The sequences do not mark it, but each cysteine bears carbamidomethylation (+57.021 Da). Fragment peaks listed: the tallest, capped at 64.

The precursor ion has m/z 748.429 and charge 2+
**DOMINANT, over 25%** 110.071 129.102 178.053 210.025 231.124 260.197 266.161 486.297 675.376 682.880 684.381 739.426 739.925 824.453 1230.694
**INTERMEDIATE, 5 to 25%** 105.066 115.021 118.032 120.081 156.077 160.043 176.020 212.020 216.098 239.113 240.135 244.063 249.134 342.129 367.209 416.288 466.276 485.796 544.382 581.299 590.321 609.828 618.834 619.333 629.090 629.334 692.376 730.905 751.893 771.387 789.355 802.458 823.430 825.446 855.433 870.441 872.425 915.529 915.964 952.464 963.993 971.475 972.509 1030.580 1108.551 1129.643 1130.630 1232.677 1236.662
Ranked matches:
1) KHTVDIEEKGVKL (99%)
Theoretical neutral mass: 1494.8406 Da
Bonds covered: 11 of 12
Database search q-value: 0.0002
Order not shown by the fragments: G10-V11
Peak annotations:
ion	m/z
y2	260.197
y4	416.288
y5	544.382
y7	802.458
y9	1030.580
y10	1129.643
y11	1230.694
y12^2	684.381
b2	266.161
b3	367.209
b4	466.276
b5	581.299
b7	823.430
b8	952.464
b11	1236.662
b11^2	618.834
b12^2	682.880
y12-18^2	675.376
b2-17	249.134
b11-18^2	609.828
precursor-18^2	739.426
precursor-17^2	739.925
internal HT	239.113
Imm-H	110.071
b11^2 13C	619.333

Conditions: Material from Homo sapiens was analysed. Sample details: material: prefrontal cortex, sarkosyl-insoluble filament extract; clinical group: FTLD-TDP type C; extract: sarkosyl-insoluble, chymotrypsin digest; fraction: 2. The peptides result from digestion with chymotrypsin. Fragmentation by HCD; spectra measured on Q Exactive Plus.